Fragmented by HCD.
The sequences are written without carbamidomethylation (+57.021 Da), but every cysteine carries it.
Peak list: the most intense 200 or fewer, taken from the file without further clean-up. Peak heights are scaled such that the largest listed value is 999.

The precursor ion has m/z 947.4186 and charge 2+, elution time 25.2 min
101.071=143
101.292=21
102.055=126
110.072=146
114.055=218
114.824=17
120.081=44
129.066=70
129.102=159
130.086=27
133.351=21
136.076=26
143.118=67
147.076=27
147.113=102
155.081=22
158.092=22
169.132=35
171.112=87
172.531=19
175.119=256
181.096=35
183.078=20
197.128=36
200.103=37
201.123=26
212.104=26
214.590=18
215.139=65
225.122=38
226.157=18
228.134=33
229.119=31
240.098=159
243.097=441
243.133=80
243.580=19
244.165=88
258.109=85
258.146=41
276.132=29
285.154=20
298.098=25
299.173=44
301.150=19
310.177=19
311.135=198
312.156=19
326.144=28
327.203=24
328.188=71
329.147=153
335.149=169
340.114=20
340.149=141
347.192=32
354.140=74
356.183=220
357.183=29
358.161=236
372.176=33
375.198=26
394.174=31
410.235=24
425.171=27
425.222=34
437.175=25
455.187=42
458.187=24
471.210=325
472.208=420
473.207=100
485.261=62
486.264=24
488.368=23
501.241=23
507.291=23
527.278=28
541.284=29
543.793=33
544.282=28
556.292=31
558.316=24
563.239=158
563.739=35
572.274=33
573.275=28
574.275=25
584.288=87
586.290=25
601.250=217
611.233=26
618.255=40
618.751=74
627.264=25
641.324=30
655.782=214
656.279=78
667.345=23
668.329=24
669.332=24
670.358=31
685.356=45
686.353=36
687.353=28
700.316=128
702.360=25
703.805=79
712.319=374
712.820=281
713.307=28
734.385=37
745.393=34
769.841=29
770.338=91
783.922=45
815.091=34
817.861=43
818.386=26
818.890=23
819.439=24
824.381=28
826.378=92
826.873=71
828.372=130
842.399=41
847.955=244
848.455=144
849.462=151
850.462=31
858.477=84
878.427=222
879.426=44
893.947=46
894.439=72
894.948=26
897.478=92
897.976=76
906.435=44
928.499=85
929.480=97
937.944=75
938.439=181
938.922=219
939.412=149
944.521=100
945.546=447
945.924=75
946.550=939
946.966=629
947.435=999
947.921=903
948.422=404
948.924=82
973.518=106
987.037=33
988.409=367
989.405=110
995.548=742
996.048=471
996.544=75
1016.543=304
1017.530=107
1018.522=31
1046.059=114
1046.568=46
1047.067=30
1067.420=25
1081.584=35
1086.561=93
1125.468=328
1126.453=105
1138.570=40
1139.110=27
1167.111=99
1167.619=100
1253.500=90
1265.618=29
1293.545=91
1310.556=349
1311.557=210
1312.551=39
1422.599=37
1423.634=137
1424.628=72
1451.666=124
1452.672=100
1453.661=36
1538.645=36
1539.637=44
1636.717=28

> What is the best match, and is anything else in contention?
[Acetyl]-AELDIGQHCQVEHCR (confidence 99%)

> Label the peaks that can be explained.
* 101.071 = immonium Q
* 102.055 = immonium E
* 110.072 = immonium H
* 114.055 = b(1)
* 143.118 = int. IG-28
* 158.092 = y(1)-17
* 171.112 = int. IG
* 175.119 = y(1)
* 201.123 = int. LD-28
* 215.139 = int. EL-28
* 225.122 = int. EL-18
* 228.134 = int. QV
* 229.119 = int. LD
* 243.097 = b(2)
* 243.133 = int. EL
* 298.098 = int. HC
* 299.173 = int. IGQ
* 328.188 = a(3)
* 335.149 = y(2)
* 340.149 = int. ELD-18
* 356.183 = b(3)
* 357.183 = b(3) iso1
* 358.161 = int. ELD
* 455.187 = y(3)-17
* 471.210 = b(4)
* 472.208 = y(3)
* 473.207 = y(3) iso1
* 563.239 = y(8)^2+
* 563.739 = y(8)^2+ iso1
* 584.288 = b(5)
* 601.250 = y(4)
* 618.255 = y(9)-18^2+
* 618.751 = y(9)-17^2+
* 627.264 = y(9)^2+
* 641.324 = b(6)
* 655.782 = y(10)^2+
* 656.279 = y(10)^2+ iso1
* 700.316 = y(5)
* 703.805 = y(11)-17^2+
* 712.319 = y(11)^2+
* 712.820 = y(11)^2+ iso1
* 769.841 = y(12)^2+
* 817.861 = y(13)-17^2+
* 826.378 = y(13)^2+
* 826.873 = y(13)^2+ iso1
* 828.372 = y(6)
* 906.435 = b(8)
* 988.409 = y(7)
* 989.405 = y(7) iso1
* 1125.468 = y(8)
* 1310.556 = y(10)
* 1311.557 = y(10) iso1
* 1312.551 = y(10) iso2
* 1423.634 = y(11)
* 1424.628 = y(11) iso1
* 1538.645 = y(12)
* 1539.637 = y(12) iso1

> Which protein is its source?
AN1-type zinc finger protein 1 (ZFAND1, Q8TCF1), residues 2 to 16.

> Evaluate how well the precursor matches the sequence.
Theoretical m/z = 947.4202, thus error = -1.6 ppm.

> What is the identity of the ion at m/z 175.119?
mz=175.119; ion=y(1); description=the last residue (R), charge 1+

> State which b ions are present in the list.
b1, b2, b3, b4, b5, b6 and b8.